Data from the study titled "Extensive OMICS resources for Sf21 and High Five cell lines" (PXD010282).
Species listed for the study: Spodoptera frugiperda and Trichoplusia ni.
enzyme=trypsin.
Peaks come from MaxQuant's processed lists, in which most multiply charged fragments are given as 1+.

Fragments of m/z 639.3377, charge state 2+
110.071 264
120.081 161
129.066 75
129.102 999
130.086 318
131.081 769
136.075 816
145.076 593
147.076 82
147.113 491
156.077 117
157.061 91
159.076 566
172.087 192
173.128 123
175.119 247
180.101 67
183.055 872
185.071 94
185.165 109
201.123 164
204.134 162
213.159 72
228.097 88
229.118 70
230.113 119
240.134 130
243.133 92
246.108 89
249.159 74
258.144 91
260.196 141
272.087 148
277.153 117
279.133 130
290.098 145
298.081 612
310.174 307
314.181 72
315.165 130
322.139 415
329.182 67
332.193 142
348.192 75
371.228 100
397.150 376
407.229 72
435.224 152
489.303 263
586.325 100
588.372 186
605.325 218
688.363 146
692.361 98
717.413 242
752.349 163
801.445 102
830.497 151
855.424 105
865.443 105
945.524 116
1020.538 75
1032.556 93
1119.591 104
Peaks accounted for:
147.113: y1 +K
260.196: y2 +L
489.303: y4 +TQ
588.372: y5 +V
717.413: y6 +E
830.497: y7 +L
945.524: y8 +D
1032.556: y9 +S
1119.591: y10 +S
159.076: b2 +SA
246.108: b3 +S
129.102: y1-H2O
130.086: y1-NH3
371.228: y3-NH3
228.097: b3-H2O
131.081: a2
272.087: int. SSD-H2O
290.098: int. SSD
329.182: int. VTQ
Hits: {"SASSDLEVTQLK": 0.90}
Molecular formula: C53H92N14O22; Calculated monoisotopic mass: 1276.6511 Da; Precursor mass error: +7.7 ppm; Observed mass: 1276.661 Da; Peptide ends: one end was not made by the enzyme; Order not shown by the fragments: S1-A2, T9-Q10